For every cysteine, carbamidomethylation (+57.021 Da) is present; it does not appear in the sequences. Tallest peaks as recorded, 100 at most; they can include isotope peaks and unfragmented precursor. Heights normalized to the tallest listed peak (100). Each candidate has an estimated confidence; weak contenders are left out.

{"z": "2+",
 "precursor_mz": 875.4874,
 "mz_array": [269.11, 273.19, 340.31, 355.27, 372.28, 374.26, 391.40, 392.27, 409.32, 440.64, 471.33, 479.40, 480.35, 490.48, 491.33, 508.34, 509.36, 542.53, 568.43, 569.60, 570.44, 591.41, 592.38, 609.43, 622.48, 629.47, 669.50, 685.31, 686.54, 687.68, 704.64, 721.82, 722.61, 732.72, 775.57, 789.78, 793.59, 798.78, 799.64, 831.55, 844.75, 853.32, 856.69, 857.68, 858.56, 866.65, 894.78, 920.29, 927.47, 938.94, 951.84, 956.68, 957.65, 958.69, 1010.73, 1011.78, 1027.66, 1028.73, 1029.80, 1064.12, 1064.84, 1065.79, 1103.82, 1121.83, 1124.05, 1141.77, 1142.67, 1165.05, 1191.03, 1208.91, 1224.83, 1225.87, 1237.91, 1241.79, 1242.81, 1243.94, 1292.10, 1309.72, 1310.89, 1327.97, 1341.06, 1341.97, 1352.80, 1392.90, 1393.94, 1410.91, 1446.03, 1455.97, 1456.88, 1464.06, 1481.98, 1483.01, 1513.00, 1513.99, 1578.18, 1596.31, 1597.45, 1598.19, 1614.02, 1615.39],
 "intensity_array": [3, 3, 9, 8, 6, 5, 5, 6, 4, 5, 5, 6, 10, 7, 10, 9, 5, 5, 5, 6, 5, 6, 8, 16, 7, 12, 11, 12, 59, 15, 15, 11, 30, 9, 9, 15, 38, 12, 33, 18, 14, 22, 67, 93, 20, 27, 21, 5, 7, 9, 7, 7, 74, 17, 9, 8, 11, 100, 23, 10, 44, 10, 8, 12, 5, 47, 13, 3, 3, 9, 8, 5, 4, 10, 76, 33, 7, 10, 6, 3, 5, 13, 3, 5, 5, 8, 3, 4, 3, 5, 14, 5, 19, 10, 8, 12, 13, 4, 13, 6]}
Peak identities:
340.31 y3
391.40 b4-H2O
392.27 b4-NH3
409.32 b4
479.40 y10^2
490.48 b5-H2O
491.33 b5-NH3
508.34 b5
542.53 y5
591.41 b6-H2O
592.38 b6-NH3
609.43 b6
629.47 y6
669.50 y7-NH3
686.54 y7
687.68 y7 M+1
704.64 b7-H2O
722.61 b7
775.57 b8-H2O
793.59 b8
798.78 b17^2 or y17-H2O^2
799.64 y8
856.69 y9
894.78 b9
951.84 b10
957.65 y10
958.69 y10 M+1
1010.73 y11-H2O
1028.73 y11
1029.80 y11 M+1
1064.84 b11
1065.79 b11 M+1
1103.82 b12-H2O
1121.83 b12
1141.77 y12
1142.67 y12 M+1
1208.91 b13
1224.83 y13-H2O
1242.81 y13
1243.94 y13 M+1
1341.97 y14
1392.90 b15-H2O
1410.91 b15
1455.97 y15
1456.88 y15 M+1
1464.06 b16-H2O
1481.98 b16
1483.01 b16 M+1
1513.00 y16
1513.99 y16 M+1
1614.02 y17
Candidate sequences: {"K(+8)TGNVTLATGIGSTTANK(+8)": "99%"}
Modifications: a heavy SILAC label on K1 and a heavy SILAC label on K18 | Chemical formula: C60[13C]12H128N18[15N]4O27 | Explained intensity: 67% | Bond coverage: 15 of 17

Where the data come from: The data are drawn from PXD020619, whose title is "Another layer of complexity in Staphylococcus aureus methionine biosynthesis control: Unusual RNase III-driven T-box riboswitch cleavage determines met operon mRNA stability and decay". The sample analysed here came from Staphylococcus aureus subsp. aureus str. Newman. The sample: strain: Newman; material: cells; medium: chemically defined medium without methionine; treatment: methionine addition after methionine deprivation; dose: 10 mM methionine. Protein cleavage by trypsin. Fragment tolerance: 0.5 m/z.